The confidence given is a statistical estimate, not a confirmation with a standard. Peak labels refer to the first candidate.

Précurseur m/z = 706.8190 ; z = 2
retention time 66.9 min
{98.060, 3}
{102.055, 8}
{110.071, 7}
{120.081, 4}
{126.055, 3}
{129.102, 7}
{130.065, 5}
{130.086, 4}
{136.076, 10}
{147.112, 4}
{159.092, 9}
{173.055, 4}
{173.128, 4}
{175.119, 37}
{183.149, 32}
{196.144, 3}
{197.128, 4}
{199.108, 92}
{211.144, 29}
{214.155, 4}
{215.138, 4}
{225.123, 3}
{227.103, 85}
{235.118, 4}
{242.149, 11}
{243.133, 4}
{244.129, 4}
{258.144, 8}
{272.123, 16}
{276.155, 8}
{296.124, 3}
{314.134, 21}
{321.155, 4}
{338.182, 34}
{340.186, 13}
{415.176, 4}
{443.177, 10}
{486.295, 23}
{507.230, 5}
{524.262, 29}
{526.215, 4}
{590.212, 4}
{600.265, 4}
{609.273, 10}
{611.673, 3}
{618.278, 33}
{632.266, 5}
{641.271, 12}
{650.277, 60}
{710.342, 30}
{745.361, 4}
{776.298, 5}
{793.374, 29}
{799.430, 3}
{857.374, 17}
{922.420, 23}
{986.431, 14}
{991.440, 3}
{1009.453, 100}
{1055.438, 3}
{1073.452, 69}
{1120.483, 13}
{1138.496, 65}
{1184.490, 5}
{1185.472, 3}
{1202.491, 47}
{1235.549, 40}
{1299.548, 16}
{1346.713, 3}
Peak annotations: 175.119 is y1, 338.182 is y2, 524.262 is y3, 710.342 is y4, 857.374 is y5, 1073.452 is y7, 1202.491 is y8, 1299.548 is y9, 650.277 is y9²⁺, 211.144 is b2, 340.186 is b3, 321.155 is y2-NH3, 507.230 is y3-NH3, 793.374 is y5-CH4SO, 922.420 is y6-CH4SO, 1009.453 is y7-CH4SO, 1055.438 is y7-H2O, 1138.496 is y8-CH4SO, 1184.490 is y8-H2O, 1185.472 is y8-NH3, 1235.549 is y9-CH4SO, 618.278 is y9-CH4SO²⁺, 641.271 is y9-H2O²⁺, 183.149 is a2, 199.108 is int(PE-CO), 227.103 is int(PE), 296.124 is int(PES-H2O), 314.134 is int(PES), 443.177 is int(PESE), 590.212 is int(PESEM(ox)), 102.055 is E immonium, 136.076 is Y immonium, 159.092 is W immonium
Leading candidate: IPESEM(ox)WWYR
Estimated confidence: 99%
Alternatives: n/a
Mods: oxidation on M6
Calculated monoisotopic mass: 1411.6231 Da
Precursor mass error: +0.3 ppm
Bond coverage: 8 of 9
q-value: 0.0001
Source protein: Uncharacterized protein (DPMN_108189, A0A9D4QKP6)
Protein positions: 559-568
Stretches of unproven order: S4-E5

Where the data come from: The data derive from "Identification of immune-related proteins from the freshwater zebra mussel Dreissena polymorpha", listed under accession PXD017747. Species sampled: Dreissena polymorpha. Proteins were proteolysed with trypsin. Instrument of acquisition: Q Exactive HF.